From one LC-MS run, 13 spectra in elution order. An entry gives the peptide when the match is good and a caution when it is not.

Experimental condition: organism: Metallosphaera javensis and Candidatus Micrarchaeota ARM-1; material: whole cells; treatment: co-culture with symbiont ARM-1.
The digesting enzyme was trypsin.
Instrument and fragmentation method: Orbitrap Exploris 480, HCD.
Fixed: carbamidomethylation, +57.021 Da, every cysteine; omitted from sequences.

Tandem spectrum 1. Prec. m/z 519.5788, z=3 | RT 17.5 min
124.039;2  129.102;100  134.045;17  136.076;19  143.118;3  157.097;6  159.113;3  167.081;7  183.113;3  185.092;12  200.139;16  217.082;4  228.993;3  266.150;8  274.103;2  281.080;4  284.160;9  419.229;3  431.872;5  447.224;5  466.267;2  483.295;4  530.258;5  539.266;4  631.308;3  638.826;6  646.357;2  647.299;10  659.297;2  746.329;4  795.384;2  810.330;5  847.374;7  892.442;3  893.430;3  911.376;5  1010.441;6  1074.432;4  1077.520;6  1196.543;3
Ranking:
* AKPSVYTSK[Methyl]DQGM[Oxidation]D, probability 0.25
* AKPSVYTSKD[Methyl]QGM[Oxidation]D, probability 0.15
Too few site-determining ions to place the modification firmly.
Fragment annotation (best match):
124.039;2 [?]  129.102;100 [?]  134.045;17 [y1]  136.076;19 [Y immonium]  143.118;3 [?]  157.097;6 [?]  159.113;3 [?]  167.081;7 [?]  183.113;3 [b2-NH3]  185.092;12 [?]  200.139;16 [b2]  217.082;4 [y2-CH4SO]  228.993;3 [?]  266.150;8 [int PSV-H2O]  274.103;2 [y3-CH4SO]  281.080;4 [y2]  284.160;9 [int PSV]  419.229;3 [?]  431.872;5 [?]  447.224;5 [int PSVY]  466.267;2 [b5-NH3]  483.295;4 [b5]  530.258;5 [?]  539.266;4 [?]  631.308;3 [?]  638.826;6 [b12++]  646.357;2 [b6]  647.299;10 [?]  659.297;2 [y6-CH4SO]  746.329;4 [y7-CH4SO]  795.384;2 [?]  810.330;5 [y7]  847.374;7 [y8-CH4SO]  892.442;3 [?]  893.430;3 [?]  911.376;5 [y8]  1010.441;6 [y9-CH4SO]  1074.432;4 [y9]  1077.520;6 [?]  1196.543;3 [y11-CH4SO]

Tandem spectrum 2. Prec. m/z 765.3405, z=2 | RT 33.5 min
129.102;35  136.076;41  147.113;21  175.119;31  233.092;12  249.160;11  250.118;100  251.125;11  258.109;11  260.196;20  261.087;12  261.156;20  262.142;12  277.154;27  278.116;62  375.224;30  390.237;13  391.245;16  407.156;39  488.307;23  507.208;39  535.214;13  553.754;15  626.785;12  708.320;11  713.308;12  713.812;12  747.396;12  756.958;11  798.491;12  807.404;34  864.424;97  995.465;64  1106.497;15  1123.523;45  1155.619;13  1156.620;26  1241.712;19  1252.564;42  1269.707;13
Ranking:
* NYEQMGPMMMK[Methyl]R, probability 0.80
Fragment annotation:
129.102;35 [?]  136.076;41 [Y immonium]  147.113;21 [?]  175.119;31 [y1]  233.092;12 [?]  249.160;11 [?]  250.118;100 [a2]  251.125;11 [?]  258.109;11 [int EQ]  260.196;20 [?]  261.087;12 [b2-NH3]  261.156;20 [?]  262.142;12 [?]  277.154;27 [?]  278.116;62 [b2]  375.224;30 [?]  390.237;13 [?]  391.245;16 [?]  407.156;39 [b3]  488.307;23 [?]  507.208;39 [?]  535.214;13 [b4]  553.754;15 [y9-NH3++]  626.785;12 [y10++]  708.320;11 [y11++]  713.308;12 [?]  713.812;12 [?]  747.396;12 [?]  756.958;11 [?]  798.491;12 [?]  807.404;34 [y6]  864.424;97 [y7]  995.465;64 [y8]  1106.497;15 [y9-NH3]  1123.523;45 [y9]  1155.619;13 [?]  1156.620;26 [?]  1241.712;19 [?]  1252.564;42 [y10]  1269.707;13 [?]

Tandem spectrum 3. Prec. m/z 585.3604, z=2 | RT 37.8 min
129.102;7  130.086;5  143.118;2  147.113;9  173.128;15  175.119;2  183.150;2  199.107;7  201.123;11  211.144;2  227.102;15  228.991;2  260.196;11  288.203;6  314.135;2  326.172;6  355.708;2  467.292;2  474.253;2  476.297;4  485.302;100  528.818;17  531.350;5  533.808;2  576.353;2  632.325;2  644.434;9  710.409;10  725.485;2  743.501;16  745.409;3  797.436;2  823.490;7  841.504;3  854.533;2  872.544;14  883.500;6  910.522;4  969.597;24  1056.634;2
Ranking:
* LSPEVLK[Methyl]ELK, probability 0.65
* LSPEVLKE[Methyl]LK, probability 0.20
Too few site-determining ions to place the modification firmly.
Fragment annotation (best match):
129.102;7 [y1-H2O]  130.086;5 [y1-NH3]  143.118;2 [?]  147.113;9 [y1]  173.128;15 [a2]  175.119;2 [?]  183.150;2 [?]  199.107;7 [int PE-CO]  201.123;11 [b2]  211.144;2 [?]  227.102;15 [int PE]  228.991;2 [?]  260.196;11 [y2]  288.203;6 [?]  314.135;2 [int SPE]  326.172;6 [int PEV]  355.708;2 [?]  467.292;2 [?]  474.253;2 [?]  476.297;4 [y8-H2O++]  485.302;100 [y8++]  528.818;17 [y9++]  531.350;5 [y4]  533.808;2 [?]  576.353;2 [prec-H2O++]  632.325;2 [?]  644.434;9 [y5]  710.409;10 [int PEVLK[Methyl]E]  725.485;2 [y6-H2O]  743.501;16 [y6]  745.409;3 [?]  797.436;2 [?]  823.490;7 [?]  841.504;3 [?]  854.533;2 [y7-H2O]  872.544;14 [y7]  883.500;6 [?]  910.522;4 [b8]  969.597;24 [y8]  1056.634;2 [y9]

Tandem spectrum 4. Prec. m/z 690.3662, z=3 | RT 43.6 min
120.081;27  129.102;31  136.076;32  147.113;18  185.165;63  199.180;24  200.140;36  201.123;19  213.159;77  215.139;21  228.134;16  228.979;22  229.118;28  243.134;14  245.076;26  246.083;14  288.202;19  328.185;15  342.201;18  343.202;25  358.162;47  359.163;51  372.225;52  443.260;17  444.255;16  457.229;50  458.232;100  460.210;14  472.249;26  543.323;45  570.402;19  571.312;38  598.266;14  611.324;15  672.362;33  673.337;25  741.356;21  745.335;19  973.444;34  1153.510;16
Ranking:
* M[Oxidation]AHEIFIDLANNNPALK[Methyl]K, probability 0.35
Fragment annotation:
120.081;27 [F immonium]  129.102;31 [y1-H2O]  136.076;32 [?]  147.113;18 [y1]  185.165;63 [?]  199.180;24 [?]  200.140;36 [?]  201.123;19 [?]  213.159;77 [?]  215.139;21 [?]  228.134;16 [?]  228.979;22 [?]  229.118;28 [?]  243.134;14 [?]  245.076;26 [?]  246.083;14 [?]  288.202;19 [?]  328.185;15 [?]  342.201;18 [?]  343.202;25 [?]  358.162;47 [?]  359.163;51 [?]  372.225;52 [?]  443.260;17 [?]  444.255;16 [?]  457.229;50 [?]  458.232;100 [?]  460.210;14 [?]  472.249;26 [?]  543.323;45 [?]  570.402;19 [y5]  571.312;38 [?]  598.266;14 [b5]  611.324;15 [?]  672.362;33 [?]  673.337;25 [?]  741.356;21 [b13-H2O++]  745.335;19 [b6]  973.444;34 [b8]  1153.510;16 [?]

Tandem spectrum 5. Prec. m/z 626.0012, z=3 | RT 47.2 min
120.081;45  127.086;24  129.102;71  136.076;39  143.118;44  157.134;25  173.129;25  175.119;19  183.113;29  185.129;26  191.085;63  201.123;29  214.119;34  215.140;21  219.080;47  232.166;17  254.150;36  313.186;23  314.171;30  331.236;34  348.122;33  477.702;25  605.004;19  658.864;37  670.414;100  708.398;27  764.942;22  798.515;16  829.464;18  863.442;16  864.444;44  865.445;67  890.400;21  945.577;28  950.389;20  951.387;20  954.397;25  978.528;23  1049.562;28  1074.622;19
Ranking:
* M[Oxidation]AELVNQEFKPLEVK[Methyl]A, probability 0.90
PTMs: oxidation on M1 and methylation on K15
Fragment annotation:
120.081;45 [F immonium]  127.086;24 [?]  129.102;71 [?]  136.076;39 [?]  143.118;44 [?]  157.134;25 [?]  173.129;25 [?]  175.119;19 [?]  183.113;29 [?]  185.129;26 [?]  191.085;63 [a2]  201.123;29 [?]  214.119;34 [int VN]  215.140;21 [y2-NH3]  219.080;47 [b2]  232.166;17 [y2]  254.150;36 [?]  313.186;23 [?]  314.171;30 [int AEL]  331.236;34 [y3]  348.122;33 [b3]  477.702;25 [?]  605.004;19 [?]  658.864;37 [y11++]  670.414;100 [y6]  708.398;27 [y12++]  764.942;22 [y13++]  798.515;16 [y7]  829.464;18 [y14++]  863.442;16 [?]  864.444;44 [?]  865.445;67 [?]  890.400;21 [?]  945.577;28 [y8]  950.389;20 [?]  951.387;20 [?]  954.397;25 [?]  978.528;23 [?]  1049.562;28 [?]  1074.622;19 [y9]

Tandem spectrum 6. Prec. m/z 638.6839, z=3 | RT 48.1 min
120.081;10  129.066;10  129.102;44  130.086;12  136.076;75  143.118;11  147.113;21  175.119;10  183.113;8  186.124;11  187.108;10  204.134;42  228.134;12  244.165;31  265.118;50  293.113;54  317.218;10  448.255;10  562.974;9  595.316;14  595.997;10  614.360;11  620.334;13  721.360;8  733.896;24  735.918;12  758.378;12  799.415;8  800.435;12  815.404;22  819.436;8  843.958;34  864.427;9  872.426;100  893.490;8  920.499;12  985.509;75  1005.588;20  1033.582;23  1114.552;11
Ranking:
* GAVSEKDAPK[Methyl]ELLNMIGK, probability 0.60
* GAVSEKDAPKE[Methyl]LLNMIGK, probability 0.25
Too few site-determining ions to place the modification firmly.
Fragment annotation (best match):
120.081;10 [?]  129.066;10 [b2]  129.102;44 [y1-H2O]  130.086;12 [y1-NH3]  136.076;75 [?]  143.118;11 [?]  147.113;21 [y1]  175.119;10 [?]  183.113;8 [?]  186.124;11 [y2-H2O]  187.108;10 [y2-NH3]  204.134;42 [y2]  228.134;12 [b3]  244.165;31 [?]  265.118;50 [?]  293.113;54 [?]  317.218;10 [y3]  448.255;10 [y4]  562.974;9 [y15+++]  595.316;14 [?]  595.997;10 [y16+++]  614.360;11 [y11++]  620.334;13 [b12++]  721.360;8 [?]  733.896;24 [b14++]  735.918;12 [y13++]  758.378;12 [?]  799.415;8 [b15++]  800.435;12 [y14++]  815.404;22 [?]  819.436;8 [?]  843.958;34 [y15++]  864.427;9 [?]  872.426;100 [?]  893.490;8 [y16++]  920.499;12 [y17-NH3++]  985.509;75 [?]  1005.588;20 [?]  1033.582;23 [?]  1114.552;11 [?]

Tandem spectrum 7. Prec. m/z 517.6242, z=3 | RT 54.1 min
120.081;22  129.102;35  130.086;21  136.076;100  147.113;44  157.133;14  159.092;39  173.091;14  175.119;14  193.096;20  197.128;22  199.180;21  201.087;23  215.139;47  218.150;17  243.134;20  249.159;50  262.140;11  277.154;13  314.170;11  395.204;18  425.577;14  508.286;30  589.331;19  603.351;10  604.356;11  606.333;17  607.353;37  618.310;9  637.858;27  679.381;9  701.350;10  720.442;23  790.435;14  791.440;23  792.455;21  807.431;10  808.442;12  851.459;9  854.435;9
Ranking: no peptide assigned

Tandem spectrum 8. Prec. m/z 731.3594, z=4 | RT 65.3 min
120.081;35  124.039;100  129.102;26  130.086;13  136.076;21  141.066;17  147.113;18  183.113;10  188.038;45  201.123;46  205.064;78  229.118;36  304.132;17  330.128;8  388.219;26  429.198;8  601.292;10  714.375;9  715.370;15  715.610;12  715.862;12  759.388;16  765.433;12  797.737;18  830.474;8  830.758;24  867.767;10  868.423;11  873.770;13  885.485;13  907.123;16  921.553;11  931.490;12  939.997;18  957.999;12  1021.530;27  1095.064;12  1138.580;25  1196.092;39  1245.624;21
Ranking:
* GM[Oxidation]VEVDSFYFSDLERPK[Formyl]PFFVPGSK, probability 0.25
Fragment annotation:
120.081;35 [F immonium]  124.039;100 [?]  129.102;26 [y1-H2O]  130.086;13 [y1-NH3]  136.076;21 [Y immonium]  141.066;17 [b2-CH4SO]  147.113;18 [y1]  183.113;10 [?]  188.038;45 [?]  201.123;46 [int VE-CO]  205.064;78 [b2]  229.118;36 [int VE]  304.132;17 [b3]  330.128;8 [?]  388.219;26 [y4]  429.198;8 [?]  601.292;10 [?]  714.375;9 [?]  715.370;15 [?]  715.610;12 [?]  715.862;12 [?]  759.388;16 [y19+++]  765.433;12 [y13++]  797.737;18 [y20+++]  830.474;8 [?]  830.758;24 [y21+++]  867.767;10 [?]  868.423;11 [?]  873.770;13 [y22+++]  885.485;13 [?]  907.123;16 [?]  921.553;11 [?]  931.490;12 [y16-NH3++]  939.997;18 [y16++]  957.999;12 [?]  1021.530;27 [y17++]  1095.064;12 [y18++]  1138.580;25 [y19++]  1196.092;39 [y20++]  1245.624;21 [y21++]

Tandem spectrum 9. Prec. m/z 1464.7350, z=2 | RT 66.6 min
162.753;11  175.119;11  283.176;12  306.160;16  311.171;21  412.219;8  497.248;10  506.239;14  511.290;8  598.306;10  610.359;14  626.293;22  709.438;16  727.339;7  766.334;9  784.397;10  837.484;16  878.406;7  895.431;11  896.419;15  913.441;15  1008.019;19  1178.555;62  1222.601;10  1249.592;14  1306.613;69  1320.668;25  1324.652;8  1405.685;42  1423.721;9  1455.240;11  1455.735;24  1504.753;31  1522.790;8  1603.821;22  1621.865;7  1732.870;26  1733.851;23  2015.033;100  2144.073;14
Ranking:
* VSTPVNWEPGKEVVVGAPTTLMEAEMR isolated at M+1, probability 0.99
PTMs: none
Fragment annotation:
162.753;11 [?]  175.119;11 [y1]  283.176;12 [int PGK]  306.160;16 [y2]  311.171;21 [int PVN]  412.219;8 [int TPVN]  497.248;10 [int PVNW]  506.239;14 [y4]  511.290;8 [int PGKEV]  598.306;10 [?]  610.359;14 [int PGKEVV]  626.293;22 [int PVNWE]  709.438;16 [?]  727.339;7 [?]  766.334;9 [?]  784.397;10 [b7]  837.484;16 [?]  878.406;7 [?]  895.431;11 [b8-H2O]  896.419;15 [b8-NH3]  913.441;15 [b8]  1008.019;19 [y19++]  1178.555;62 [y10]  1222.601;10 [y22++]  1249.592;14 [y11]  1306.613;69 [y12]  1320.668;25 [y24++]  1324.652;8 [b12]  1405.685;42 [y13]  1423.721;9 [b13]  1455.240;11 [prec-H2O++]  1455.735;24 [prec-NH3++]  1504.753;31 [y14]  1522.790;8 [b14]  1603.821;22 [y15]  1621.865;7 [b15]  1732.870;26 [y16]  1733.851;23 [?]  2015.033;100 [y19]  2144.073;14 [y20]

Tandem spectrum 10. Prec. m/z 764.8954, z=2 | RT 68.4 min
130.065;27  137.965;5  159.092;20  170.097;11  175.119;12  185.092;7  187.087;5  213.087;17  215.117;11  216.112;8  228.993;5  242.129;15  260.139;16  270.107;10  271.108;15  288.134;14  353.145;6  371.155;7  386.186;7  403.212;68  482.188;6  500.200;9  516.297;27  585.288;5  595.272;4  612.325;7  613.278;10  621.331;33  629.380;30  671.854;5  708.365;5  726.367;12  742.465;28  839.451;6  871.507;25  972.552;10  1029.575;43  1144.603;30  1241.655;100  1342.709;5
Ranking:
* WTPDGSE[Methyl]LLIPMR, probability 0.55
Fragment annotation:
130.065;27 [?]  137.965;5 [?]  159.092;20 [W immonium]  170.097;11 [?]  175.119;12 [y1]  185.092;7 [int PD-CO]  187.087;5 [?]  213.087;17 [int PD]  215.117;11 [?]  216.112;8 [?]  228.993;5 [?]  242.129;15 [?]  260.139;16 [a2]  270.107;10 [int PDG]  271.108;15 [?]  288.134;14 [b2]  353.145;6 [?]  371.155;7 [int TPDG]  386.186;7 [y3-NH3]  403.212;68 [y3]  482.188;6 [?]  500.200;9 [int PDGSE[Methyl]]  516.297;27 [y4]  585.288;5 [?]  595.272;4 [?]  612.325;7 [y11-H2O++]  613.278;10 [int PDGSE[Methyl]L]  621.331;33 [y11++]  629.380;30 [y5]  671.854;5 [y12++]  708.365;5 [?]  726.367;12 [?]  742.465;28 [y6]  839.451;6 [?]  871.507;25 [?]  972.552;10 [y8]  1029.575;43 [y9]  1144.603;30 [y10]  1241.655;100 [y11]  1342.709;5 [y12]

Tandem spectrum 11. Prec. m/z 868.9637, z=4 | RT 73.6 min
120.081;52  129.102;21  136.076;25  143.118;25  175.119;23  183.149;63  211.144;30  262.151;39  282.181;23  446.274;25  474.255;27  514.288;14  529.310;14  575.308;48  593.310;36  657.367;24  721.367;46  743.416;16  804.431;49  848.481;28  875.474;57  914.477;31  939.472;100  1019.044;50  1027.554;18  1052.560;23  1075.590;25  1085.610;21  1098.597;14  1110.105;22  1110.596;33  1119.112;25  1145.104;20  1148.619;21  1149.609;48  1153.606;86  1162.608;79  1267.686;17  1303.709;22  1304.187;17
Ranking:
* AK[Methyl]IGEVMGNLASIQLRPEDLSSPIAFQM[Oxidation]AISR, probability 0.60
* AKIGE[Methyl]VMGNLASIQLRPEDLSSPIAFQM[Oxidation]AISR, probability 0.20
Too few site-determining ions to place the modification firmly.
Fragment annotation (best match):
120.081;52 [F immonium]  129.102;21 [?]  136.076;25 [?]  143.118;25 [?]  175.119;23 [y1]  183.149;63 [int PI-CO]  211.144;30 [int PI]  262.151;39 [y2]  282.181;23 [int PIA]  446.274;25 [y4]  474.255;27 [?]  514.288;14 [b10++]  529.310;14 [y5-CH4SO]  575.308;48 [y10++]  593.310;36 [y5]  657.367;24 [y6-CH4SO]  721.367;46 [y6]  743.416;16 [b7]  804.431;49 [?]  848.481;28 [b16++]  875.474;57 [y8-CH4SO]  914.477;31 [b9]  939.472;100 [y8]  1019.044;50 [b19++]  1027.554;18 [b10]  1052.560;23 [y9]  1075.590;25 [b20++]  1085.610;21 [y10-CH4SO]  1098.597;14 [b11]  1110.105;22 [b21-H2O++]  1110.596;33 [b21-NH3++]  1119.112;25 [b21++]  1145.104;20 [?]  1148.619;21 [?]  1149.609;48 [y10]  1153.606;86 [b22-H2O++]  1162.608;79 [b22++]  1267.686;17 [b24++]  1303.709;22 [?]  1304.187;17 [?]

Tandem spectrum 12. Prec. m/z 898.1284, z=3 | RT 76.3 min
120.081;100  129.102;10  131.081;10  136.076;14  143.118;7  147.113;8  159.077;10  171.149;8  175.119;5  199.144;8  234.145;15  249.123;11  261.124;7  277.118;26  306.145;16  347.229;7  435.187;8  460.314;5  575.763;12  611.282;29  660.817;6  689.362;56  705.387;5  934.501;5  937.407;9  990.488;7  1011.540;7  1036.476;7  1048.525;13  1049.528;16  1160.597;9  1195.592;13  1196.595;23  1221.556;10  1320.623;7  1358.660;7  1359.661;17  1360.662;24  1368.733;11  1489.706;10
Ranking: unidentified

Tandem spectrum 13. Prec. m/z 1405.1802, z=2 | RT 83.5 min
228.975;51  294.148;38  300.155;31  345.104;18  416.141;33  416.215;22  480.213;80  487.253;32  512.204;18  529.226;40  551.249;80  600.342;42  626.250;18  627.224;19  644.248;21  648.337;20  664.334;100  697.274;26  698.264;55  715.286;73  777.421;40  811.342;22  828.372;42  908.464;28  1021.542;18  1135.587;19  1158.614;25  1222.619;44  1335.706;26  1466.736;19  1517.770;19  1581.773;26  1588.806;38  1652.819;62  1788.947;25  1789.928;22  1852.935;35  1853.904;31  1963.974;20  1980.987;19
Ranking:
* DALNDDAIQSIADMLSNLMIIAGEM[Oxidation]K isolated at M+1, probability 0.99
PTMs: oxidation on M25
Fragment annotation:
228.975;51 [?]  294.148;38 [y2]  300.155;31 [b3]  345.104;18 [int NDD]  416.141;33 [int NDDA]  416.215;22 [y4-CH4SO]  480.213;80 [y4]  487.253;32 [y5-CH4SO]  512.204;18 [b5-NH3]  529.226;40 [b5]  551.249;80 [y5]  600.342;42 [?]  626.250;18 [b6-H2O]  627.224;19 [b6-NH3]  644.248;21 [b6]  648.337;20 [?]  664.334;100 [y6]  697.274;26 [b7-H2O]  698.264;55 [b7-NH3]  715.286;73 [b7]  777.421;40 [y7]  811.342;22 [b8-NH3]  828.372;42 [b8]  908.464;28 [y8]  1021.542;18 [y9]  1135.587;19 [y10]  1158.614;25 [y11-CH4SO]  1222.619;44 [y11]  1335.706;26 [y12]  1466.736;19 [y13]  1517.770;19 [y14-CH4SO]  1581.773;26 [y14]  1588.806;38 [y15-CH4SO]  1652.819;62 [y15]  1788.947;25 [?]  1789.928;22 [?]  1852.935;35 [y17]  1853.904;31 [?]  1963.974;20 [y18-NH3]  1980.987;19 [y18]